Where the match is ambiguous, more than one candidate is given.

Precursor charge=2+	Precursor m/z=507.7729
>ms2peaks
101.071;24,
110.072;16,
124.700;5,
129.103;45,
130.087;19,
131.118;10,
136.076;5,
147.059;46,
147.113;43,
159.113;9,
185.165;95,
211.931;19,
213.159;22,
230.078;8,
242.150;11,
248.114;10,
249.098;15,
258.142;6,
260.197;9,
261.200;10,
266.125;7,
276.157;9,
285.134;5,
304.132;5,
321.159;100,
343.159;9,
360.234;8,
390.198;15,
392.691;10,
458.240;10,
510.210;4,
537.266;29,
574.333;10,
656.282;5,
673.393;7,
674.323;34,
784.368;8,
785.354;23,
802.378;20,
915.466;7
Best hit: VLQHFNEK, firm, 99%
Elemental formula: C46H71N13O13 | Theoretical neutral mass: 1013.5294 Da | Mass error: +1.8 ppm | Explained intensity: 61% | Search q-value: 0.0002 | Source protein: Uncharacterized HTH-type transcriptional regulator YpoP (ypoP, P54182) | Protein positions: 103-110
Ion assignments:
101.071 immonium Q
110.072 immonium H
129.103 y1-H2O
130.087 y1-NH3
147.113 y1
185.165 a2
213.159 b2
242.150 int. LQ
258.142 y2-H2O
266.125 int. QH
276.157 y2
285.134 int. HF
390.198 y3
392.691 y6-H2O++
458.240 y7++
537.266 y4
674.323 y5
784.368 y6-H2O
785.354 y6-NH3
802.378 y6
915.466 y7

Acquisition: organism=Bacillus subtilis subsp. subtilis str. 168. Conditions of this sample: strain: 168. Digestion of the proteins employed trypsin. The instrument was Q Exactive.